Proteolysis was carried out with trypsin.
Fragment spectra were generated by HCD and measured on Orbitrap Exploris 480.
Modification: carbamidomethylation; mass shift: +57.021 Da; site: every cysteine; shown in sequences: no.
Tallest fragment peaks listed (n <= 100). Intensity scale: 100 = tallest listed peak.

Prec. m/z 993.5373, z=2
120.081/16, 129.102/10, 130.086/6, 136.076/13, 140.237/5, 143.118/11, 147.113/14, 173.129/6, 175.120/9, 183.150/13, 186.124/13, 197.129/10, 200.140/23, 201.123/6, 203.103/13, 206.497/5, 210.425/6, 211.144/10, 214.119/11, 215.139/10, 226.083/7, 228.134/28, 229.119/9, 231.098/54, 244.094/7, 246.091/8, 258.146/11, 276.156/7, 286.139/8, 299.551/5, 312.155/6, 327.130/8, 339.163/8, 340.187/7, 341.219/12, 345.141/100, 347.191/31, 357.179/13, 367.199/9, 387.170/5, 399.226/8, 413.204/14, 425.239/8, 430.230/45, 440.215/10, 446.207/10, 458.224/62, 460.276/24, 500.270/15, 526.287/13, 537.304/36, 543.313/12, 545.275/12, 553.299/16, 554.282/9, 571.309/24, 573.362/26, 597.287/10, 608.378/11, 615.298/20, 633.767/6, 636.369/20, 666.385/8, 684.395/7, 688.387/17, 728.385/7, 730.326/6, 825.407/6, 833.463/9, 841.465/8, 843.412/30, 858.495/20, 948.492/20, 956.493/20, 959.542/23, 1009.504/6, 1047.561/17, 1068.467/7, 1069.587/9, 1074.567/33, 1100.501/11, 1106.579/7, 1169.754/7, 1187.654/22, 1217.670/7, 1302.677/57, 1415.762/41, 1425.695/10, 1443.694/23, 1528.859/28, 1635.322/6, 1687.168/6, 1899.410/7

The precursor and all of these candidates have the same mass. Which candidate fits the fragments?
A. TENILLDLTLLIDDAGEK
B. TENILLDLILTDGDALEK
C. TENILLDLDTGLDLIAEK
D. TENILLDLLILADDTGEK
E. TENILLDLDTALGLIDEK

C fits best. Compare the matched b and y ions: 12 for A, 13 for B, 18 for C, 12 for D and 14 for E.

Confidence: 99%
Peak assignments:
129.10 y1-H2O
130.09 y1-NH3
147.11 y1
200.14 int. NI-CO
201.12 int. LD-CO
203.10 a2
226.08 int. EN-H2O
228.13 int. NI
229.12 int. LD
231.10 b2
244.09 int. EN
258.15 y2-H2O
276.16 y2
286.14 int. GLD
327.13 b3-H2O
341.22 int. NIL
345.14 b3
347.19 y3
357.18 int. ENI
399.23 int. GLDL
430.23 a4
440.22 b4-H2O
458.22 b4
460.28 y4
543.31 a5
553.30 b5-H2O
554.28 b5-NH3
571.31 b5
573.36 y5
666.39 b6-H2O
684.40 b6
688.39 y6
841.47 y8-NH3
858.50 y8
959.54 y9
1074.57 y10
1187.65 y11
1302.68 y12
1415.76 y13
1528.86 y14